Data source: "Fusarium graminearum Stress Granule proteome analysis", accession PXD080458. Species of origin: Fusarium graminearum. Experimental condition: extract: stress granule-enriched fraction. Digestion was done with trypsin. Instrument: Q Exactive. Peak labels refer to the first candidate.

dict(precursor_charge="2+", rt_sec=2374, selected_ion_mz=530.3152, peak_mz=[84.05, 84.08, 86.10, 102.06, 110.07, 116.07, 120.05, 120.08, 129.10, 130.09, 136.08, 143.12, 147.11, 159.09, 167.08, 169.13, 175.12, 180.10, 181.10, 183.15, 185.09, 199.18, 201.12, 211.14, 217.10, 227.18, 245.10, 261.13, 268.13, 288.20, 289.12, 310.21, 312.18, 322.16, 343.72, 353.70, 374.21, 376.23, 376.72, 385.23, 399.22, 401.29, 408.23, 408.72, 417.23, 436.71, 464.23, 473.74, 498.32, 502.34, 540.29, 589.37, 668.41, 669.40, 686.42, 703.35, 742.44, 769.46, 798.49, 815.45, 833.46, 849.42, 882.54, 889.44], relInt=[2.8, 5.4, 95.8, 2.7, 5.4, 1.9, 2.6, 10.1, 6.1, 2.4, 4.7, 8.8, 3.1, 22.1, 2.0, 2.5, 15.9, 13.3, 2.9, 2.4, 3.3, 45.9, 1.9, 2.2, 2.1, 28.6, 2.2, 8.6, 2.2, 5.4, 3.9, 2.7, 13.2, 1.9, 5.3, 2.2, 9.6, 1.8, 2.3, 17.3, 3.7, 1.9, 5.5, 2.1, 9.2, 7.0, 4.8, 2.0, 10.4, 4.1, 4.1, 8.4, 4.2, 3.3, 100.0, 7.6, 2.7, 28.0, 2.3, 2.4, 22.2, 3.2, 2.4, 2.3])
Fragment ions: y1 = 175.12, y2 = 288.20, y3 = 401.29, y4 = 502.34, y5 = 589.37, y6 = 686.42, y6++ = 343.72, y7 = 833.46, y7++ = 417.23, b2 = 227.18, b3 = 374.21, y6-H2O = 668.41, y6-NH3 = 669.40, y7-CH4SO = 769.46, y7-H2O = 815.45, y7-CH4SO++ = 385.23, y7-H2O++ = 408.23, y7-NH3++ = 408.72, y8-CH4SO = 882.54, b3-CH4SO = 310.21, b5-H2O = 540.29, a2 = 199.18, precursor-CH4SO++ = 498.32, internal-PS-H2O = 167.08, internal-PS = 185.09, internal-M[Oxidation]P-CO = 217.10, internal-M[Oxidation]P = 245.10, internal-IM[Oxidation] = 261.13, internal-PSTI = 399.22, immonium L/I = 86.10
Hits: {"IIM[Oxidation]PSTIIR": "99%"}
Monoisotopic mass: 1058.6158 Da
Backbone bonds with an ion: 7 of 8
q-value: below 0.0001
Species: Gibberella zeae
Residues whose order the peaks leave open: none